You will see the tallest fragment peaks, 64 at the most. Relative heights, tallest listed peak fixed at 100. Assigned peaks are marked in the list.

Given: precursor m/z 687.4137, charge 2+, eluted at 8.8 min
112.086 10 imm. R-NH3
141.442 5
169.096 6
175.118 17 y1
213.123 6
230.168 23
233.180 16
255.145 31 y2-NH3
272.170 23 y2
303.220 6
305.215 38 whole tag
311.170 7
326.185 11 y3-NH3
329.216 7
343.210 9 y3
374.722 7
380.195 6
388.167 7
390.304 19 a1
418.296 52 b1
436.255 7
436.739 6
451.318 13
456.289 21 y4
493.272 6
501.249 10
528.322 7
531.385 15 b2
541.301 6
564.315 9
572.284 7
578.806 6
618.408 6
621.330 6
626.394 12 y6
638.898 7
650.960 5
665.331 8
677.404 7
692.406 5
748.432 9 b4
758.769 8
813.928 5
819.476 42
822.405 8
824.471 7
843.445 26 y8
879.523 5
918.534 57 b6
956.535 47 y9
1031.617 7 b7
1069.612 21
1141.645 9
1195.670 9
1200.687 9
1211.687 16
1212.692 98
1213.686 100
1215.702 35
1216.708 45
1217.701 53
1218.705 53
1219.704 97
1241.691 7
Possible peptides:
1. [TMTpro]-LLGC[Carbamidomethyl]AVLAPR - 0.99
Theoretical neutral mass: 1372.8185 Da
Error: -4.1 ppm
Explained intensity: 32%
Backbone bonds with an ion: 7 of 9
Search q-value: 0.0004
Protein match: Carboxypeptidase Z (CPZ, Q66K79)
Species: Homo sapiens
Observed mass: 1372.813 Da

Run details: The material is from Homo sapiens. Sample details: run type: fraction series; material: spinal cord tissue; extract: high-pH reversed-phase peptide fraction; fraction: 28. Proteins were proteolysed with trypsin. Instrument: Orbitrap Astral, HCD.